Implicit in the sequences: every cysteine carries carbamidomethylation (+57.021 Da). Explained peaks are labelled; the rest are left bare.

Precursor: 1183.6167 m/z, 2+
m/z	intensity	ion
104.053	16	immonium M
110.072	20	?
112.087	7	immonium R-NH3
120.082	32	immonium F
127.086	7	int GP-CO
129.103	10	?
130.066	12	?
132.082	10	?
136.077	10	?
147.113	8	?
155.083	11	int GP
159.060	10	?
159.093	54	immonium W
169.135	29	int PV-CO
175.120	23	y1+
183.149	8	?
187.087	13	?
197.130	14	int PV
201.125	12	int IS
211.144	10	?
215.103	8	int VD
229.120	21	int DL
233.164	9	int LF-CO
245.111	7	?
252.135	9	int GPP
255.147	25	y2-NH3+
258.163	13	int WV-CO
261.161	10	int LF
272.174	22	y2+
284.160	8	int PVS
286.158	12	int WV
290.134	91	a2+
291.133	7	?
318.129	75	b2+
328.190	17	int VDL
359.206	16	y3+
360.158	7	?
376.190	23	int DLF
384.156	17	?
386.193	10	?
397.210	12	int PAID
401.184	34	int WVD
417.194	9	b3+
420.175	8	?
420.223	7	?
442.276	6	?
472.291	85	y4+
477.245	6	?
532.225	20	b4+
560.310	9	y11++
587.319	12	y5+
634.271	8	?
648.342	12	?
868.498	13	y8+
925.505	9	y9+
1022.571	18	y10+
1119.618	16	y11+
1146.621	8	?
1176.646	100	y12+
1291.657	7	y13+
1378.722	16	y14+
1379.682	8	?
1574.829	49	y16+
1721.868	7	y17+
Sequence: MWVDLFPVSDGPPGPAIDISPR
Confidence in the match: high
Modified residues: none
Error: +17.4 ppm
Explained intensity: 82%
Backbone bonds with an ion: 17 of 21
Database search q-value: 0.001
Precursor neutral mass: 2365.219 Da
Stretches of unproven order: M1-W2, P7-V8, P15-I17

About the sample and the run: Species listed for the study: Rattus norvegicus and Clonorchis sinensis. Proteins in urea lysis buffer were acetone precipitated, reduced, alkylated and trypsin digested, then desalted on Strata X SPE. NanoLC (EASY-nLC 1000, C18) coupled to an LTQ Orbitrap Elite, data-dependent top-20 HCD. Sample conditions: time: adult stage. The proteins underwent trypsin digestion. The instrument was LTQ Orbitrap Elite.